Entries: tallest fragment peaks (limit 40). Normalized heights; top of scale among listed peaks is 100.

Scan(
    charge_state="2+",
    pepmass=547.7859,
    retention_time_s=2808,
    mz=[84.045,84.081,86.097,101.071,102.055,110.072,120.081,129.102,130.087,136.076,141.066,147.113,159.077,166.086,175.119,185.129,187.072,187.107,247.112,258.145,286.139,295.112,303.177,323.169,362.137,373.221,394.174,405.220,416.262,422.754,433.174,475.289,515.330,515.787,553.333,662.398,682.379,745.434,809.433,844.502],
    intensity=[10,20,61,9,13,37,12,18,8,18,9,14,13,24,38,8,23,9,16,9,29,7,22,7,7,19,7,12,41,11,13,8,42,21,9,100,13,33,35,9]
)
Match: ADVM[Oxidation]FVIQR [0.99]
Modified residues: oxidation on M4
Calculated monoisotopic mass: 1093.5590 Da
Bond coverage: 7 of 8
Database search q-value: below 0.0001
Organism: Paracoccus denitrificans
Stretches of unproven order: A1-D2
Identified fragments:
| m/z | ion |
|---|---|
| 175.119 | y1 |
| 303.177 | y2 |
| 416.262 | y3 |
| 515.330 | y4 |
| 662.398 | y5 |
| 809.433 | y6 |
| 405.220 | y6^2 |
| 187.072 | b2 |
| 286.139 | b3 |
| 433.174 | b4 |
| 745.434 | y6-64 |
| 373.221 | y6-64^2 |
| 844.502 | y7-64 |
| 159.077 | a2 |
| 258.145 | a3 |
| 515.787 | p-64^2 |
| 247.112 | int VM[Oxidation] |
| 295.112 | int M[Oxidation]F |
| 362.137 | int DVM[Oxidation] |
| 84.045 | imm Q-17 |
| 86.097 | imm L/I |
| 101.071 | imm Q |
| 120.081 | imm F |

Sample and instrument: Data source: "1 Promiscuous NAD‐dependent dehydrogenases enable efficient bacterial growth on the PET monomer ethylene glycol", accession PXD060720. Taxonomy: Paracoccus denitrificans SD1. Cell pellets lysed in detergent with heat and sonication, reduced (TCEP), alkylated (iodoacetamide), SP3 cleanup and tryptic digest, C18 desalting; nanoLC C18 reversed-phase, Orbitrap, data-independent acquisition. Conditions of this sample: material: cells. Peptides were produced with trypsin as the protease. The fragmentation method was HCD, and the measurements were made on Orbitrap Exploris 480.